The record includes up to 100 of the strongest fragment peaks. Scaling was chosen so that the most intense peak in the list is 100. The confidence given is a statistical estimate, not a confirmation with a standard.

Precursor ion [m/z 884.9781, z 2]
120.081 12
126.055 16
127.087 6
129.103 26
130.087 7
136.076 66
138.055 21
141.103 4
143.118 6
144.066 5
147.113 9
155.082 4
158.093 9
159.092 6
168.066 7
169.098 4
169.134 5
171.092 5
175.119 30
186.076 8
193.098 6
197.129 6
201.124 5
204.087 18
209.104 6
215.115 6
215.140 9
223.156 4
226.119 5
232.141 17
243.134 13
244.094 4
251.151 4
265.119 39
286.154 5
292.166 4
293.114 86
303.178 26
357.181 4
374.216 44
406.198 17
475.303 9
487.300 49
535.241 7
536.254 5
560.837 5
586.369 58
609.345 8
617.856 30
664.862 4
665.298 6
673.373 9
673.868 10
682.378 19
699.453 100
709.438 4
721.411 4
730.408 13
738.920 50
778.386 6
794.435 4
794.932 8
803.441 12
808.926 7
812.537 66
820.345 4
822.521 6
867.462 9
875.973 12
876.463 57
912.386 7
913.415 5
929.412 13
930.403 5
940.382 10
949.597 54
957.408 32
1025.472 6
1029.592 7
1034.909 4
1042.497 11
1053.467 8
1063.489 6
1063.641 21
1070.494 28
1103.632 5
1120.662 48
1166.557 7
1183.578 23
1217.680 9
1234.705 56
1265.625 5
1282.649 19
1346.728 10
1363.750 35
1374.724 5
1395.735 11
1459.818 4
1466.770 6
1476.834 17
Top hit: YELENGNHIIVLAAGR
Est. probability: 99%
Mods: none
Explained intensity: 82%
Backbone bonds with an ion: 15 of 15
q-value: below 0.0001
Taxon: Bombyx mori
Assignments: 175.12 [y1] | 232.14 [y2] | 303.18 [y3] | 374.22 [y4] | 487.30 [y5] | 586.37 [y6] | 699.45 [y7] | 812.54 [y8] | 949.60 [y9] | 475.30 [y9++] | 1063.64 [y10] | 1120.66 [y11] | 560.84 [y11++] | 1234.71 [y12] | 617.86 [y12++] | 1363.75 [y13] | 682.38 [y13++] | 1476.83 [y14] | 738.92 [y14++] | 803.44 [y15++] | 293.11 [b2] | 406.20 [b3] | 535.24 [b4] | 820.35 [b7] | 957.41 [b8] | 1070.49 [b9] | 1183.58 [b10] | 1282.65 [b11] | 1395.74 [b12] | 1466.77 [b13] | 158.09 [y1-NH3] | 215.12 [y2-NH3] | 286.15 [y3-NH3] | 1103.63 [y11-NH3] | 1217.68 [y12-NH3] | 609.35 [y12-NH3++] | 1346.73 [y13-NH3] | 673.37 [y13-H2O++] | 673.87 [y13-NH3++] | 1459.82 [y14-NH3] | 730.41 [y14-NH3++] | 794.44 [y15-H2O++] | 794.93 [y15-NH3++] | 940.38 [b8-NH3] | 1053.47 [b9-NH3] | 1166.56 [b10-NH3] | 1265.63 [b11-NH3] | 265.12 [a2] | 929.41 [a8] | 1042.50 [a9] | 875.97 [precursor-H2O++] | 876.46 [precursor-NH3++] | 215.14 [int. EL-CO] | 223.16 [int. HI-CO] | 243.13 [int. EL] | 244.09 [int. EN] | 251.15 [int. HI] | 136.08 [immonium Y]

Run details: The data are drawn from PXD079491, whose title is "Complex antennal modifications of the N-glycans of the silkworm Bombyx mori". Sample from Bombyx mori. Conditions of this sample: extract: HILIC glycopeptide enrichment, trypsin in-solution digest. Proteins were cut into peptides with trypsin. The peptide ions were fragmented by HCD; the mass spectrometer was Q Exactive HF.